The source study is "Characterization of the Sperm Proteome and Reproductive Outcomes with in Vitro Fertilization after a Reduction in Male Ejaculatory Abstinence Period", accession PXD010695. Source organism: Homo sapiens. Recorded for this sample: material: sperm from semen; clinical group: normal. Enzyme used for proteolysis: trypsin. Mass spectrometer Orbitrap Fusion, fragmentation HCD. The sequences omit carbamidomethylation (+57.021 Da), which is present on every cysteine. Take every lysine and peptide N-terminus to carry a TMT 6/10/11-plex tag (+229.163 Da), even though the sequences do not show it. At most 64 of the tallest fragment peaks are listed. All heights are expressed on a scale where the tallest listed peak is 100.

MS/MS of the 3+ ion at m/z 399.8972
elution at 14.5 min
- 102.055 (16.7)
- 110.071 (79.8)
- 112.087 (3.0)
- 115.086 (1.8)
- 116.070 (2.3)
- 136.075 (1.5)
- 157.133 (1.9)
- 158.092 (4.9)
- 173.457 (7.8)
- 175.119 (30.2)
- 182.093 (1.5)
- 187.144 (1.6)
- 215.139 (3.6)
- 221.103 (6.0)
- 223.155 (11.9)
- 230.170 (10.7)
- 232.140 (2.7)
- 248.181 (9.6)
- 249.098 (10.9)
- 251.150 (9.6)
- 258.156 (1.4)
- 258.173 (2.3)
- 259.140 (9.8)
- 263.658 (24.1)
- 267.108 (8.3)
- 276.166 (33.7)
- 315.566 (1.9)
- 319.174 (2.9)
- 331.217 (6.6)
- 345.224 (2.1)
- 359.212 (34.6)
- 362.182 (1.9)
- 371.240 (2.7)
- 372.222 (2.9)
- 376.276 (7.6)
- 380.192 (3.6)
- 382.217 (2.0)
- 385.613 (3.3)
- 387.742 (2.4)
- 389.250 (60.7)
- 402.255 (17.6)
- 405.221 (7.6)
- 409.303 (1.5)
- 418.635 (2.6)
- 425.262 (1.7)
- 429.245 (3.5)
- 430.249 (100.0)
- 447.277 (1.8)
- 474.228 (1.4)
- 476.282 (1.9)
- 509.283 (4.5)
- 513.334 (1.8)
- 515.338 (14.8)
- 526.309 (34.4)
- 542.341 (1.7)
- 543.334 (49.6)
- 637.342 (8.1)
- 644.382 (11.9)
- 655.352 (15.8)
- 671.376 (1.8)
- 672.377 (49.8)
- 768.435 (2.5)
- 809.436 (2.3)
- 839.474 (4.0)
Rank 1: EAIEHITR
Confidence: firm, 99%
Intensity explained: 90%; Cleavages seen: 7 of 7; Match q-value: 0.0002; Protein: Dynein axonemal heavy chain 2 (DNAH2, Q9P225); Residues: 2739-2746; Organism: Homo sapiens; Order not fixed by the main ion series: none
Fragment ions:
- 102.055 (16.7) "E immonium"
- 110.071 (79.8) "H immonium"
- 112.087 (3.0) "R-NH3 immonium"
- 115.086 (1.8) "unknown"
- 116.070 (2.3) "unknown"
- 136.075 (1.5) "unknown"
- 157.133 (1.9) "unknown"
- 158.092 (4.9) "y1-NH3"
- 173.457 (7.8) "unknown"
- 175.119 (30.2) "y1"
- 182.093 (1.5) "unknown"
- 187.144 (1.6) "internal IT-CO"
- 215.139 (3.6) "internal IT"
- 221.103 (6.0) "unknown"
- 223.155 (11.9) "internal HI-CO"
- 230.170 (10.7) "whole tag"
- 232.140 (2.7) "unknown"
- 248.181 (9.6) "unknown"
- 249.098 (10.9) "internal EH-H2O"
- 251.150 (9.6) "internal HI"
- 258.156 (1.4) "y2-H2O"
- 258.173 (2.3) "unknown"
- 259.140 (9.8) "y2-NH3"
- 263.658 (24.1) "y4²⁺"
- 267.108 (8.3) "internal EH"
- 276.166 (33.7) "y2"
- 315.566 (1.9) "unknown"
- 319.174 (2.9) "y5-H2O²⁺"
- 331.217 (6.6) "a1"
- 345.224 (2.1) "unknown"
- 359.212 (34.6) "b1"
- 362.182 (1.9) "internal IEH-H2O"
- 371.240 (2.7) "y3-H2O"
- 372.222 (2.9) "y3-NH3"
- 376.276 (7.6) "unknown"
- 380.192 (3.6) "internal IEH"
- 382.217 (2.0) "unknown"
- 385.613 (3.3) "unknown"
- 387.742 (2.4) "unknown"
- 389.250 (60.7) "y3"
- 402.255 (17.6) "a2"
- 405.221 (7.6) "b5²⁺"
- 409.303 (1.5) "unknown"
- 418.635 (2.6) "unknown"
- 425.262 (1.7) "unknown"
- 429.245 (3.5) "unknown"
- 430.249 (100.0) "b2"
- 447.277 (1.8) "unknown"
- 474.228 (1.4) "unknown"
- 476.282 (1.9) "unknown"
- 509.283 (4.5) "y4-NH3"
- 513.334 (1.8) "unknown"
- 515.338 (14.8) "a3"
- 526.309 (34.4) "y4"
- 542.341 (1.7) "unknown"
- 543.334 (49.6) "b3"
- 637.342 (8.1) "y5-H2O"
- 644.382 (11.9) "a4"
- 655.352 (15.8) "y5"
- 671.376 (1.8) "unknown"
- 672.377 (49.8) "b4"
- 768.435 (2.5) "y6"
- 809.436 (2.3) "b5"
- 839.474 (4.0) "y7"